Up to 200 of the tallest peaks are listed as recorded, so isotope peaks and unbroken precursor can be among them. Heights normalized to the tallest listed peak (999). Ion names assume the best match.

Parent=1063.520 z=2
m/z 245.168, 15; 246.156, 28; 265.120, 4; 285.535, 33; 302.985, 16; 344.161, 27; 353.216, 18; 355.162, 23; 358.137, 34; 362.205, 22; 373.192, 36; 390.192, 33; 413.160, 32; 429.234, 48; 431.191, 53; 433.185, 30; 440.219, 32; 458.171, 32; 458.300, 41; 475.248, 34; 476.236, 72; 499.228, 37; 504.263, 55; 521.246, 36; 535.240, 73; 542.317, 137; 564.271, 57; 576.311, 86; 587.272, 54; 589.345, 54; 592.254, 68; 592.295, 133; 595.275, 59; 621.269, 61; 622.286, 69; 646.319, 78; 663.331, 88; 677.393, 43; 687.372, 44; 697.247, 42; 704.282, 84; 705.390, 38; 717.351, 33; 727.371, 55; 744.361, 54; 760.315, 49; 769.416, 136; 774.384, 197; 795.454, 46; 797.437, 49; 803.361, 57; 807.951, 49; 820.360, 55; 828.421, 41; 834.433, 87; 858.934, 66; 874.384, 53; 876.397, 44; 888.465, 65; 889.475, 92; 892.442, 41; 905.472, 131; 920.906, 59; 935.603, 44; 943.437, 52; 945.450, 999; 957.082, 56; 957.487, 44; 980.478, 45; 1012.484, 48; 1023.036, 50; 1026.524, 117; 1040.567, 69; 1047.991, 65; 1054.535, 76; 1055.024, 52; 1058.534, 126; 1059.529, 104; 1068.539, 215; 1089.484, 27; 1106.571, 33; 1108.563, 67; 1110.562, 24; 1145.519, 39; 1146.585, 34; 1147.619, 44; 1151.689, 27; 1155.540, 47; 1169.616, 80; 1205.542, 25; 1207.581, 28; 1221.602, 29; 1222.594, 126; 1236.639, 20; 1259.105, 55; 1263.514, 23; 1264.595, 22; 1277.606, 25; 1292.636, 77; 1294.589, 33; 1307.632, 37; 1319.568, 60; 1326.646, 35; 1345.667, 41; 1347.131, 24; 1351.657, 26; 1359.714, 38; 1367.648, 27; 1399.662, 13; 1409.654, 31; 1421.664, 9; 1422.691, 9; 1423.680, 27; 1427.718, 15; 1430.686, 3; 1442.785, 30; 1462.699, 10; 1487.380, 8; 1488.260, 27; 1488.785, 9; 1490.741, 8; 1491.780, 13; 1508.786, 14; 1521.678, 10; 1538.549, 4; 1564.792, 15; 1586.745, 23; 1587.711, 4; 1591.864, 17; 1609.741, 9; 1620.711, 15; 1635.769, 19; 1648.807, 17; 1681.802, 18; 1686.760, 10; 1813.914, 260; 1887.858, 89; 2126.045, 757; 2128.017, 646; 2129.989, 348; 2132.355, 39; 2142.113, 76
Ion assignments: 646.319 y5, 717.351 y6, 945.450 y8, 1058.534 y9, 1221.602 y10, 1292.636 y11, 1421.664 y12, 542.317 b5, 705.390 b6, 834.433 b7, 905.472 b8, 1068.539 b9, 521.246 y9-NH3 2+, 687.372 b6-H2O, 677.393 a6, 1054.535 prec-H2O 2+, 535.240 int. LEYE, 1059.529 y9 13C
Candidate: VISLEYEAYLPMAENEVR [90%]
Modified residues: none
Calculated monoisotopic mass: 2125.0402 Da
Protein match: Molybdopterin synthase catalytic subunit (MOCS2, O96007)
Protein positions: 87-104
Organism: Homo sapiens

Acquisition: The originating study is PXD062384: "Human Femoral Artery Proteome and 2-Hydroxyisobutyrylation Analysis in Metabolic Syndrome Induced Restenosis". The specimen is from Homo sapiens. The enzyme used for digestion was trypsin. Tandem mass spectra were obtained on timsTOF Pro. Fragment peaks have been charge-reduced to 1+ wherever their charge could be determined.